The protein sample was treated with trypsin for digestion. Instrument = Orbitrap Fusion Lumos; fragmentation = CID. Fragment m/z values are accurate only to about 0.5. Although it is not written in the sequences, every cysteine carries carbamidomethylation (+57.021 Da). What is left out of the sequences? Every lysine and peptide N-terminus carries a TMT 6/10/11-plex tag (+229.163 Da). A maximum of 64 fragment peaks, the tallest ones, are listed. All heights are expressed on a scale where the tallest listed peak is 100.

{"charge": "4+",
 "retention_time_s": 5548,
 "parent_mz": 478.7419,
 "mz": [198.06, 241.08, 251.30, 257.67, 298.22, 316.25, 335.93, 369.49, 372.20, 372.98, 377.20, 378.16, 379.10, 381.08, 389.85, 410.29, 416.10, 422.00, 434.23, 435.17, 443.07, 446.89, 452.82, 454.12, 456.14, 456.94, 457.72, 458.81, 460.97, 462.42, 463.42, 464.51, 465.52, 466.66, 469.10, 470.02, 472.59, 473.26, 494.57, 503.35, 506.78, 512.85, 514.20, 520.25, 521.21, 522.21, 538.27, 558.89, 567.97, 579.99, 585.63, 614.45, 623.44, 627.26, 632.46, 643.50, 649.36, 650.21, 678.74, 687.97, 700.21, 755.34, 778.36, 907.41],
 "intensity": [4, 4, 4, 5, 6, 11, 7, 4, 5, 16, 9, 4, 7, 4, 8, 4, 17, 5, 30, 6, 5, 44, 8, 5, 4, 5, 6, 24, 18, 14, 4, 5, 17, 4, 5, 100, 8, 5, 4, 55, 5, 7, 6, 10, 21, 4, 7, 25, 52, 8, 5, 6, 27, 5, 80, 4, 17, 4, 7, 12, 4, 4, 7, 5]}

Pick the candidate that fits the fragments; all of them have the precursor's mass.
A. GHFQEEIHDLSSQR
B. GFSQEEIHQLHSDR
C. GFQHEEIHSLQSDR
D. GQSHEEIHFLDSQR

GFSQEEIHQLHSDR, choice B.

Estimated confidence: secure, 99%
Matched peaks:
y3	377.20
b2	434.23
b2 13C	435.17
y7++	446.89
y8++	503.35
y4	514.20
b3	521.21
b3 13C	522.21
y9-H2O++	558.89
y9++	567.97
y10-H2O++	623.44
y5	627.26
y10++	632.46
b4	649.36
b4 13C	650.21
y6	755.34
b5	778.36
b6	907.41